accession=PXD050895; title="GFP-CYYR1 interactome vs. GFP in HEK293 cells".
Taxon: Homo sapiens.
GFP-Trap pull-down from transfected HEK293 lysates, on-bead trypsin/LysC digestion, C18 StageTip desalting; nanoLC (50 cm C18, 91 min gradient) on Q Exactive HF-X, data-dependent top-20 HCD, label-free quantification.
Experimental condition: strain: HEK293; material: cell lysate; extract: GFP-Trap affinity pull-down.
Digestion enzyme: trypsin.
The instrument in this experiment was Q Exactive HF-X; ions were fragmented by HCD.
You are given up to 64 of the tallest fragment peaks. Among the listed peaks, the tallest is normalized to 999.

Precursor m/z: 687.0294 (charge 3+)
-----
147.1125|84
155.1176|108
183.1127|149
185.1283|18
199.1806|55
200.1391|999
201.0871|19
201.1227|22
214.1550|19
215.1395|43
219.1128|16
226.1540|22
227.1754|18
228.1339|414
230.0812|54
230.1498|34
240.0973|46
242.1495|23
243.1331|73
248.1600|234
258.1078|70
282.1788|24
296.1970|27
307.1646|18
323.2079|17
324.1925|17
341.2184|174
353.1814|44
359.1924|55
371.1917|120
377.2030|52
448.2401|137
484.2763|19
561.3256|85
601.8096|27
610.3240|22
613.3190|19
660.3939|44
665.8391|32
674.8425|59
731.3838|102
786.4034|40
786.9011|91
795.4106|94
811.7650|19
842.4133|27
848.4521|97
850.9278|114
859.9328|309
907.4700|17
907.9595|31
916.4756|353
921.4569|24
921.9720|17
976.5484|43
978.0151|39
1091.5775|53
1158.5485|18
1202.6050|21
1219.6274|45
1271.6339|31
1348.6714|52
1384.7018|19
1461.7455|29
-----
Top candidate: NLIEQLEQDKGMVIAETK, probability 0.99
Modifications: none; Elemental formula: C88H151N23O31S; Theoretical neutral mass: 2058.0667 Da; Precursor mass error: -0.2 ppm; Share of listed intensity explained: 87%; Cleavages seen: 15 of 17; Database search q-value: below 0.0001; Protein: Golgin subfamily A member 4 (GOLGA4, Q13439); Species: Homo sapiens; Neutral mass: 2058.066 Da
Peak annotations:
-----
147.1125|84 y1+
155.1176|108 ?
183.1127|149 ?
185.1283|18 internal IA
199.1806|55 internal LI-CO
200.1391|999 a2+
201.0871|19 internal AE
201.1227|22 ?
214.1550|19 internal QL-CO
215.1395|43 internal IE-CO
219.1128|16 ?
226.1540|22 ?
227.1754|18 internal LI
228.1339|414 b2+
230.0812|54 ?
230.1498|34 y2-H2O+
240.0973|46 internal EQ-H2O
242.1495|23 internal QL
243.1331|73 internal IE
248.1600|234 y2+
258.1078|70 internal EQ
282.1788|24 ?
296.1970|27 ?
307.1646|18 ?
323.2079|17 b3-H2O+
324.1925|17 b3-NH3+
341.2184|174 b3+
353.1814|44 internal IEQ-H2O
359.1924|55 y3-H2O+
371.1917|120 internal IEQ
377.2030|52 y3+
448.2401|137 y4+
484.2763|19 internal LIEQ
561.3256|85 y5+
601.8096|27 y11-NH3++
610.3240|22 y11++
613.3190|19 ?
660.3939|44 y6+
665.8391|32 y12-H2O++
674.8425|59 y12++
731.3838|102 y13++
786.4034|40 y14-H2O++
786.9011|91 y14-NH3++
795.4106|94 y14++
811.7650|19 ?
842.4133|27 ?
848.4521|97 y8+
850.9278|114 y15-H2O++
859.9328|309 y15++
907.4700|17 y16-H2O++
907.9595|31 y16-NH3++
916.4756|353 y16++
921.4569|24 ?
921.9720|17 ?
976.5484|43 y9+
978.0151|39 ?
1091.5775|53 y10+
1158.5485|18 ?
1202.6050|21 y11-NH3+
1219.6274|45 y11+
1271.6339|31 ?
1348.6714|52 y12+
1384.7018|19 ?
1461.7455|29 ?
-----